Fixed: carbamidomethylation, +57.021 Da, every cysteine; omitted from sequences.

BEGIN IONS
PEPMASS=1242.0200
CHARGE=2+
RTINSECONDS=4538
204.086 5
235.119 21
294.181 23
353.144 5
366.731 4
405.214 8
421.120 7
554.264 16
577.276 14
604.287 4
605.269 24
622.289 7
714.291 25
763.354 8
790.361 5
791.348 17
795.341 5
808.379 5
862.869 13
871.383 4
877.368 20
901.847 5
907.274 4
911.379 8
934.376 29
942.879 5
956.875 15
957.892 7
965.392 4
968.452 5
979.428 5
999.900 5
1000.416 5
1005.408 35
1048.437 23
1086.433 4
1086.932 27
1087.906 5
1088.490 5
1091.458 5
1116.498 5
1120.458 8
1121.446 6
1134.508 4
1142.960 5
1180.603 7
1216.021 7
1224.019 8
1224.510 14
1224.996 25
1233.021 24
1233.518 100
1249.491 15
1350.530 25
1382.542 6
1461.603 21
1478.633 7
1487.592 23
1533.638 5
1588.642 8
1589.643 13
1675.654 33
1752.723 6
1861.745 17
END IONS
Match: QATSPHWSTHTEDAGYCMEFK
Estimated probability: 99%
Mods: only the fixed ones
Precursor error: -2.6 ppm
Explained intensity: 77%
Bonds covered: 15 of 20
Organism: Homo sapiens
Observed mass: 2482.025 Da
Order not shown by the fragments: Q1-S4, M18-E19, F20-K21
Peak identities: 235.119: int PH, 294.181: y2, 405.214: y3-H2O, 421.120: int CME, 554.264: y4, 604.287: b6-H2O, 605.269: b6-NH3, 622.289: b6, 714.291: y5, 790.361: b7-H2O, 791.348: b7-NH3, 795.341: b15-NH3 2+, 808.379: b7, 877.368: y6, 934.376: y7, 956.875: b17-NH3 2+, 965.392: b17 2+, 979.428: b9-NH3, 999.900: y16 2+, 1005.408: y8, 1048.437: y17 2+, 1086.433: b19-H2O 2+, 1086.932: b19-NH3 2+, 1116.498: b10-NH3, 1120.458: y9, 1233.021: p-H2O 2+, 1233.518: p-NH3 2+, 1249.491: y10, 1350.530: y11, 1461.603: b13-NH3, 1478.633: b13, 1487.592: y12, 1588.642: y13, 1589.643: b15-NH3, 1675.654: y14, 1752.723: b16-NH3, 1861.745: y15

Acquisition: Source species: Homo sapiens. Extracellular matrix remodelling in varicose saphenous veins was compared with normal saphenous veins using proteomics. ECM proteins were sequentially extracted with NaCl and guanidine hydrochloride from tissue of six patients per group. Recorded for this sample: material: saphenous vein tissue; clinical group: normal saphenous vein; extract: 4 M guanidine hydrochloride extract. Digestion enzyme: trypsin. The technique used to fragment the peptides was HCD.